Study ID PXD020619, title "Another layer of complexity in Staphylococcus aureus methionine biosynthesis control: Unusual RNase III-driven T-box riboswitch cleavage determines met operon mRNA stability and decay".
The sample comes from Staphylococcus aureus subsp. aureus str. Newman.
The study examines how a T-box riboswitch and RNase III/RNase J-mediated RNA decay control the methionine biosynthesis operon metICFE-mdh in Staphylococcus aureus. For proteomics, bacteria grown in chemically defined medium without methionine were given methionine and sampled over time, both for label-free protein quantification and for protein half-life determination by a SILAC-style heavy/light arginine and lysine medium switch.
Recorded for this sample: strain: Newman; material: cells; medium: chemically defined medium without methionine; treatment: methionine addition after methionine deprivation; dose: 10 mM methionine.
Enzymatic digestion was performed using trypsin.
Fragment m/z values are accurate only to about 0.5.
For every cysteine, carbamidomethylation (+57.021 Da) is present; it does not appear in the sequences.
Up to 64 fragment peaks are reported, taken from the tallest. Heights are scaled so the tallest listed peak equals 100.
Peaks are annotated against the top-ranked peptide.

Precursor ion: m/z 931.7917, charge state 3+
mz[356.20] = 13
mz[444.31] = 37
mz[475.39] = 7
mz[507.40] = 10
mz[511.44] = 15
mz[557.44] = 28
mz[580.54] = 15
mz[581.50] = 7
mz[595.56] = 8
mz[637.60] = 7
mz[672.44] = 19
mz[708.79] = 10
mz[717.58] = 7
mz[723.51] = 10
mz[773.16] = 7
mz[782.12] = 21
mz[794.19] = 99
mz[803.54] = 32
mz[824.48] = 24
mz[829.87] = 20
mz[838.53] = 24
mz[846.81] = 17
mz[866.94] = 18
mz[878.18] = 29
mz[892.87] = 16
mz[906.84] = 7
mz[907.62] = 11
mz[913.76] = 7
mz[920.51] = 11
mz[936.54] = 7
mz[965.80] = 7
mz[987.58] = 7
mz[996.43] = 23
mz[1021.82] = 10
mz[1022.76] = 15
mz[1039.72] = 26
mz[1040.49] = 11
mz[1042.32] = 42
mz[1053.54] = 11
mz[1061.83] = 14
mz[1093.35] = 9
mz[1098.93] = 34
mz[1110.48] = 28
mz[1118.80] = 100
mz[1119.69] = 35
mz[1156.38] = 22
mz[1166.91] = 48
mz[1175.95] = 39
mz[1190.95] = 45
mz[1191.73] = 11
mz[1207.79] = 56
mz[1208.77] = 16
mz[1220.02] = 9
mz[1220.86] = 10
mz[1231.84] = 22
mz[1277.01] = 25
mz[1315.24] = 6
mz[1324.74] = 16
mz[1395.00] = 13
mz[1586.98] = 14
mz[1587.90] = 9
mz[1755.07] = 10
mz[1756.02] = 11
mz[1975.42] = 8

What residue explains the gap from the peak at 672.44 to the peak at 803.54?
The observed gap, 131.10, agrees with the residue mass of methionine (M), 131.04.

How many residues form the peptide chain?
It has 25 residues.

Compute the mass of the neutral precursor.
The neutral mass is 2792.353 Da, from (m/z − 1.00728) × 3.

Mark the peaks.
y4: 444.31
y5: 557.44
y6: 672.44
b13^2: 717.58
b14-H2O^2: 773.16
b14^2: 782.12
y14^2: 794.19
y7: 803.54
y15^2 or b15-H2O^2: 829.87
b15^2: 838.53
b16^2: 866.94
y16^2: 878.18
b8-NH3: 907.62
b18^2: 996.43
b9: 1039.72
y19^2: 1042.32
b19^2: 1061.83
y20^2: 1098.93
y10 or b10-H2O: 1118.80
y21^2: 1156.38
b21-H2O^2: 1166.91
b21^2: 1175.95
b11: 1207.79
b11 13C: 1208.77
y22^2: 1220.02
y11: 1231.84
y23^2: 1277.01
b24-H2O^2: 1315.24
y14: 1586.98
y14 13C: 1587.90
y16: 1755.07
y16 13C: 1756.02

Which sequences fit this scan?
QLLQDLGRDPAPEEIGEEMDLPAEK, very high

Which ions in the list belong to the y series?
y4, y5, y6, y7, y11, y14, y16, y19, y20, y21, y22 and y23.

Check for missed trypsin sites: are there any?
Yes: after R8 (1 in all).

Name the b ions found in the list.
b9, b11, b13, b14, b15, b16, b18, b19 and b21.

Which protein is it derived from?
RNA polymerase sigma factor SigA (sigA, P0A0I8), residues 225 to 249.